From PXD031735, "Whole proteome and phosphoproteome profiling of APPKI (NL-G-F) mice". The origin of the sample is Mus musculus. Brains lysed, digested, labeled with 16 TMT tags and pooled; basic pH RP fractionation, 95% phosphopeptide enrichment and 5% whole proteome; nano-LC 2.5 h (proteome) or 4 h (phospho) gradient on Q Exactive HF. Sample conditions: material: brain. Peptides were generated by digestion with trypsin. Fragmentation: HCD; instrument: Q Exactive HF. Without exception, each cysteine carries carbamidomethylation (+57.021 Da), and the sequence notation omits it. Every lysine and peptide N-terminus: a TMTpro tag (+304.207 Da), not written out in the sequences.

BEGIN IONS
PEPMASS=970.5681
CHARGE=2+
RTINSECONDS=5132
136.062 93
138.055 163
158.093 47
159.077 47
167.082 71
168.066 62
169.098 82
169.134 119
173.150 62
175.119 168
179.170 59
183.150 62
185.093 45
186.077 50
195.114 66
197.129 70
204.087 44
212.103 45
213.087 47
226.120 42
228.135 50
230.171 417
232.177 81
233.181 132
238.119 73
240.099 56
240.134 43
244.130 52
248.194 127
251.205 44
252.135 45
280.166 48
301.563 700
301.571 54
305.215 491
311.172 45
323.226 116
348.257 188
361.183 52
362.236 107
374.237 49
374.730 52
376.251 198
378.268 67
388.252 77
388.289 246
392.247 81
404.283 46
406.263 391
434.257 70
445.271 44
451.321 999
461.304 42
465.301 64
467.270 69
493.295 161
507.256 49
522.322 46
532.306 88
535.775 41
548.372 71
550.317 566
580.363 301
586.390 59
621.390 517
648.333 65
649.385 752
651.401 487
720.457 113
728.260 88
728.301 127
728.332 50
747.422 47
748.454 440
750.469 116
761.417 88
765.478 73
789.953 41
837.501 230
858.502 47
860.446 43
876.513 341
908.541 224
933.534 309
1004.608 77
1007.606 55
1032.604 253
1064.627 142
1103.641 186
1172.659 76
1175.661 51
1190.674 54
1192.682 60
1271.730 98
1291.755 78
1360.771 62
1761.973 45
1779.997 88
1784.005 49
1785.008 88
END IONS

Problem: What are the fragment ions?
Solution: 451.321 is y1 +K; 580.363 is y2 +E; 651.401 is y3 +A; 750.469 is y4 +V; 837.501 is y5 +S; 908.541 is y6 +A; 1007.606 is y7 +V; 1064.627 is y8 +G; 1192.682 is y9 +Q; 1291.755 is y10 +V; 406.263 is b1 +T; 493.295 is b2 +S; 550.317 is b3 +G; 649.385 is b4 +V; 748.454 is b5 +V; 876.513 is b6 +Q; 933.534 is b7 +G; 1032.604 is b8 +V; 1103.641 is b9 +A; 1190.674 is b10 +S; 1360.771 is b12 +VA; 1175.661 is y9-NH3; 532.306 is b3-H2O; 858.502 is b6-H2O; 1172.659 is b10-H2O; 1271.730 is b11-H2O; 378.268 is a1; 465.301 is a2; 522.322 is a3; 621.390 is a4; 720.457 is a5; 1004.608 is a8; 159.077 is int. AS; 226.120 is int. SGV-H2O; 228.135 is int. VQ; 244.130 is int. SGV; 305.215 is intact tag

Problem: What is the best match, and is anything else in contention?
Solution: TSGVVQGVASVAEK [99%]

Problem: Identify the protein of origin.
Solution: Beta-synuclein (Sncb, Q91ZZ3), residues 44 to 57.

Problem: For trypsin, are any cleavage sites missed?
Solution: No.

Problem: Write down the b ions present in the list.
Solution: b1, b2, b3, b4, b5, b6, b7, b8, b9, b10 and b12.

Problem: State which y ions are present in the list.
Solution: y1, y2, y3, y4, y5, y6, y7, y8, y9 and y10.